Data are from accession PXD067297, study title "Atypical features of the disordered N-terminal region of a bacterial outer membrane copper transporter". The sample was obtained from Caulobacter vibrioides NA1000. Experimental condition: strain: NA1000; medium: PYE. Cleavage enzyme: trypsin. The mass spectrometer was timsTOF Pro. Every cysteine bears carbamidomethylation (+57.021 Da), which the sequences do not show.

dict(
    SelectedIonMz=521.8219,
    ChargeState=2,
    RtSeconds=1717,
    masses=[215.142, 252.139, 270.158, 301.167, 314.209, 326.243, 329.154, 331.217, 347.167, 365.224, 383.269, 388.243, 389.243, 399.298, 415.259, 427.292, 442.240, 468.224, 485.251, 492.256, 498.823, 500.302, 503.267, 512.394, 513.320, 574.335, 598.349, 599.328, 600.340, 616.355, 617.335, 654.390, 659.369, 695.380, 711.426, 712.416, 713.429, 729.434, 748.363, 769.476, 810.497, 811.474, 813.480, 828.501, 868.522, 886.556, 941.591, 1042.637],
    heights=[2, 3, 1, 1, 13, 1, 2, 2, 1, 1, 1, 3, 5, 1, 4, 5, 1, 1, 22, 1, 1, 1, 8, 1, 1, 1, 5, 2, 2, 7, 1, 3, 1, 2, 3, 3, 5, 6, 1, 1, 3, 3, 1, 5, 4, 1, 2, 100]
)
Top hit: TLVLLN[Deamidated]GRR (confidence 90%); alternatively TLVLIN[Deamidated]GRR (confidence 5%)
Mass alone cannot separate the I and L versions.
Modified residues: deamidation on N6
Molecular formula: C45H83N15O13
Share of listed intensity explained: 70%
Cleavages seen: 8 of 8
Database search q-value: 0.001
Precursor neutral mass: 1041.629 Da
Residues whose order the peaks leave open: none
Labelled peaks (best match): 331.217 (y2 +RR) | 388.243 (y3 +G) | 503.267 (y4 +N[Deamidated]) | 252.139 (y4²⁺) | 616.355 (y5 +L) | 729.434 (y6 +L) | 365.224 (y6²⁺) | 828.501 (y7 +V) | 941.591 (y8 +L) | 215.142 (b2 +TL) | 314.209 (b3 +V) | 427.292 (b4 +L) | 712.416 (b7 +LN[Deamidated]G) | 868.522 (b8 +R) | 599.328 (y5-NH3) | 811.474 (y7-NH3) | 399.298 (a4) | 1042.637 (p) | 326.243 (internal LVL) | 442.240 (internal LN[Deamidated]GR)